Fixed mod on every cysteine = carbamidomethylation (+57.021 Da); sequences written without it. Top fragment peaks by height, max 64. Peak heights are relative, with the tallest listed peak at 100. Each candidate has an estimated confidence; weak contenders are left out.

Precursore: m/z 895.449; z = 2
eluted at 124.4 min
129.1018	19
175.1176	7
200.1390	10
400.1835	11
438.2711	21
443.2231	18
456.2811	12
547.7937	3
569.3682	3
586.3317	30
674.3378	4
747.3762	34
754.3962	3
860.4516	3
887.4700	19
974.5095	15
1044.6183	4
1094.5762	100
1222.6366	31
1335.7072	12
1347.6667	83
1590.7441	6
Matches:
#1 AKNEPFESGMLPVGSAR (prob. 0.90)
PTMs: none
Backbone bonds with an ion: 6 of 16
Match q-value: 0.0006
Organism: Pseudomonas putida
Fragment ions: 175.1176 y1 | 586.3317 y6 | 887.4700 y9 | 974.5095 y10 | 1347.6667 y13 | 674.3378 y13^2+ | 1590.7441 y15 | 200.1390 b2 | 443.2231 b4

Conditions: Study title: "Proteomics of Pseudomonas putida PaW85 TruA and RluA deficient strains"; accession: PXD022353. The sample analysed here came from Pseudomonas putida KT2440. Proteolysis: trypsin. For these measurements the instrument was LTQ Orbitrap XL.